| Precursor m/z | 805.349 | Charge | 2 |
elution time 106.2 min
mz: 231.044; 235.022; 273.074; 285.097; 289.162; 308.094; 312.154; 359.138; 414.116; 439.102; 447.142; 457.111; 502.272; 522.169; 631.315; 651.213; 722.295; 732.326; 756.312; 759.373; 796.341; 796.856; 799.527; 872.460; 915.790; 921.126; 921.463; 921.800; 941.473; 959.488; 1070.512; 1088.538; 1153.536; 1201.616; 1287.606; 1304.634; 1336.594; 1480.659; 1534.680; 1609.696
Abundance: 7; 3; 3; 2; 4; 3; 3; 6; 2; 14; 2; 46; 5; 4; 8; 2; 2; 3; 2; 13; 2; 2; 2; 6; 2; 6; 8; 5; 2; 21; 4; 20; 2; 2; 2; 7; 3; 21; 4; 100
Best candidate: C(+305.07)LESLQENVNR
Estimated probability: 0.90
Matched intensity: 55%
Bonds covered: 8 of 10
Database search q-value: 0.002
Precursor neutral mass: 1608.683 Da
Order not shown by the fragments: N8-V9, N10-R11
Interpreted peaks: y2 289.162, y4 502.272, y5 631.315, y6 759.373, y7 872.460, y8 959.488, y9 1088.538, y10 1201.616, b2 522.169, b3 651.213, y8-18 941.473, y9-18 1070.512, parent-18^2+ 796.341, parent 1609.696

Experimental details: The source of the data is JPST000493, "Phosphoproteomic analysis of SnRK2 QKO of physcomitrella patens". The peptides come from proteins digested with trypsin. For these measurements the instrument was TripleTOF 5600.